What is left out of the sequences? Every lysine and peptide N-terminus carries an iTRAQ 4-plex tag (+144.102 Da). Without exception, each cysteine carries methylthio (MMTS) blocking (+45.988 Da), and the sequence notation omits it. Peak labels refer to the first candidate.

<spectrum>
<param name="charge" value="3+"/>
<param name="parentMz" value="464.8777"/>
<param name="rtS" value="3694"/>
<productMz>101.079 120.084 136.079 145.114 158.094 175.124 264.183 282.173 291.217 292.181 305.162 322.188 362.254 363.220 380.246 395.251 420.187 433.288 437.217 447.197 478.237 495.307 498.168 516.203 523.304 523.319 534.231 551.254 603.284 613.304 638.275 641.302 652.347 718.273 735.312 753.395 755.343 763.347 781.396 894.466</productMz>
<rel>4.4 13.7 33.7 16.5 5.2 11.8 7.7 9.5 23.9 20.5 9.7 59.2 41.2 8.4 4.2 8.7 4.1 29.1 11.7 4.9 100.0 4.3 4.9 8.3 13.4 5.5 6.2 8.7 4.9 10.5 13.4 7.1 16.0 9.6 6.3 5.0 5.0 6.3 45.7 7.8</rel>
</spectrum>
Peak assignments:
322.188 y2
437.217 y3
551.254 y4
292.181 b1
363.220 b2
478.237 b3
641.302 b4
755.343 b5
158.094 y1-NH3
305.162 y2-NH3
420.187 y3-NH3
534.231 y4-NH3
735.312 y6-NH3
264.183 a1
120.084 immonium F
Peptide: FADYNSNDFR
Estimated confidence: very high
Molecular formula: C59[13C]3H85N16[15N]O20; Precursor error: -8.3 ppm; Share of listed intensity explained: 44%; Cleavages seen: 8 of 9; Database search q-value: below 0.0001; Protein: 2,3,4,5-tetrahydropyridine-2,6-dicarboxylate N-succinyltransferase (dapD, A0A2W1K3Z8); Protein's organism: Acidithiobacillus ferrooxidans

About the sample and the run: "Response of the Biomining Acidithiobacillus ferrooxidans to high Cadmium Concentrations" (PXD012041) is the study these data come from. The sample is from Acidithiobacillus ferrooxidans ATCC 53993. Sample details: strain: ATCC 53993; material: cells; itraq mix: control (114), adapted to 100 mM CdSO4 (115), 60 min shock in 75 mM CdSO4 (116). Protein cleavage by trypsin. Instrument | TripleTOF 5600.